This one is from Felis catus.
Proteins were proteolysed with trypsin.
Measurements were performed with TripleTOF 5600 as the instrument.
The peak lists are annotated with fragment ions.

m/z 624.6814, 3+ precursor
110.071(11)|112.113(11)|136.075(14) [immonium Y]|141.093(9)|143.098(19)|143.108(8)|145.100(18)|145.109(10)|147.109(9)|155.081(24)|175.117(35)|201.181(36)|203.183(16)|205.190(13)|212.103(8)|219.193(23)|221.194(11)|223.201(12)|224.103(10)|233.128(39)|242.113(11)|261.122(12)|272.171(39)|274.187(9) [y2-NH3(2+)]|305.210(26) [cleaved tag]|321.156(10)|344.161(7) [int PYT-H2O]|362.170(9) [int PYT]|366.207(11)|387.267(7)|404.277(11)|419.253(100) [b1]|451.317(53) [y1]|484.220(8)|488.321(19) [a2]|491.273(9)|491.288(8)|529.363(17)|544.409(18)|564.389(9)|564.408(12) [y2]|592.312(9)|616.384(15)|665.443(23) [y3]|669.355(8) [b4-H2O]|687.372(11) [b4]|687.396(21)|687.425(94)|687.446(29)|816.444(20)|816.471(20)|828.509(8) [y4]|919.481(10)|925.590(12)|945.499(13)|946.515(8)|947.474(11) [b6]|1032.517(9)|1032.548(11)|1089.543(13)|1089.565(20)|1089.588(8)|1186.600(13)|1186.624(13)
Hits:
#1 [+304.2054]-NPNGPYPYTLK[+304.2054] [99%]
Formula: C73[13C]14H134N20[15N]2O23 | Precursor mass error: -9.5 ppm | Bond coverage: 7 of 10 | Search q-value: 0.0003 | From protein: RRM domain-containing protein (HNRNPL, A0ABI8AAC1) | Residues: 605-615 | Residues the ladder does not order: P2-G4, P5-Y6